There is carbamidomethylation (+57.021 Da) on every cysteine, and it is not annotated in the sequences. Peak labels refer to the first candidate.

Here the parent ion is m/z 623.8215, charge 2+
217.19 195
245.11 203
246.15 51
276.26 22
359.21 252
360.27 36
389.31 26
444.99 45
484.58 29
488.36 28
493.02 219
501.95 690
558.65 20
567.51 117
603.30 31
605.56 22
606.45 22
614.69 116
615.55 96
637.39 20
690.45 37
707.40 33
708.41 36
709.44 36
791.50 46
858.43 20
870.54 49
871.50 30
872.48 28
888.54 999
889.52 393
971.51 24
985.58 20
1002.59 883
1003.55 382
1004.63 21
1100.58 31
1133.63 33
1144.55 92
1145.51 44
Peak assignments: 276.26 (y2 +EK), 389.31 (y3 +L), 488.36 (y4 +V), 603.30 (y5 +D), 690.45 (y6 +S), 791.50 (y7 +T), 888.54 (y8 +P), 444.99 (y8^2), 1002.59 (y9 +N), 501.95 (y9^2), 1133.63 (y10 +M), 567.51 (y10^2), 245.11 (b2 +IM), 359.21 (b3 +N), 858.43 (b8), 971.51 (b9 +L), 1100.58 (b10 +E), 870.54 (y8-H2O), 985.58 (y9-NH3), 493.02 (y9-H2O^2), 217.19 (a2), 614.69 (precursor-H2O^2), 360.27 (b3 isotope), 889.52 (y8 isotope), 1003.55 (y9 isotope)
Best hit: IMNPTSDVLEK
Confidence in the match: near certain
Error: +0.8 ppm
Matched intensity: 89%
Observed mass: 1245.628 Da

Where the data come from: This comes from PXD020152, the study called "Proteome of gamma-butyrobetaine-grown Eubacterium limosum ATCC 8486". Source organism: Eubacterium limosum. Sample details: strain: ATCC 8486; genome: CP019962.1; material: cells; treatment: gamma-butyrobetaine as growth substrate; dose: 50 mM; medium: defined anaerobic low salt medium. Enzyme used for proteolysis: trypsin. Tandem mass spectra were obtained on Orbitrap Fusion. Fragment m/z values are accurate only to about 0.5.